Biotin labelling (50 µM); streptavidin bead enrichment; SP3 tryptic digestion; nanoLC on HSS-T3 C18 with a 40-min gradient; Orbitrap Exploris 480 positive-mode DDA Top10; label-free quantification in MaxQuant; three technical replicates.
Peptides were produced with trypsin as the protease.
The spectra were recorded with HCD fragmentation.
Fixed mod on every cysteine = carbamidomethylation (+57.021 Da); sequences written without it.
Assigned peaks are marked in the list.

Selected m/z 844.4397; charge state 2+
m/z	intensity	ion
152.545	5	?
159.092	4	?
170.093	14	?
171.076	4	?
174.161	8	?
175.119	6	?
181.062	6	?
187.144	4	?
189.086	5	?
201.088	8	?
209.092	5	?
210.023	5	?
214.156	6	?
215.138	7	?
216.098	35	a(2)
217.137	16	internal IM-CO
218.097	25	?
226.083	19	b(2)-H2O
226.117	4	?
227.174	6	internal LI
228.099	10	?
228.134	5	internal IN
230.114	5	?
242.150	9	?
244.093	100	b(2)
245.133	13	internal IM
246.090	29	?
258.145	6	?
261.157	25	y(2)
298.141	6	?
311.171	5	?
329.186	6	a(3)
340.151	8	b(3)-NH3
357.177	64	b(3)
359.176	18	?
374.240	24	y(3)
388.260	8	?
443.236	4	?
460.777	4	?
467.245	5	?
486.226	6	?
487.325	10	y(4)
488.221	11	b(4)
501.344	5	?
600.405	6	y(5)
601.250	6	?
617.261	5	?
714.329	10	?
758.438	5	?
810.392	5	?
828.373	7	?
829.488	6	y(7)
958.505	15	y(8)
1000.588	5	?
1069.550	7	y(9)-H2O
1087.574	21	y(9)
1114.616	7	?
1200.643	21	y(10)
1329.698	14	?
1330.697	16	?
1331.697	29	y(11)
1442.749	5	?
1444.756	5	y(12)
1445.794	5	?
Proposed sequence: NEIMLEENDLIINK (prob. 0.90)
Modified residues: none
Elemental formula: C72H122N18O26S
Calculated monoisotopic mass: 1686.8498 Da
Precursor error: +8.9 ppm
Intensity explained: 58%
Cleavages seen: 10 of 13
Observed mass: 1686.865 Da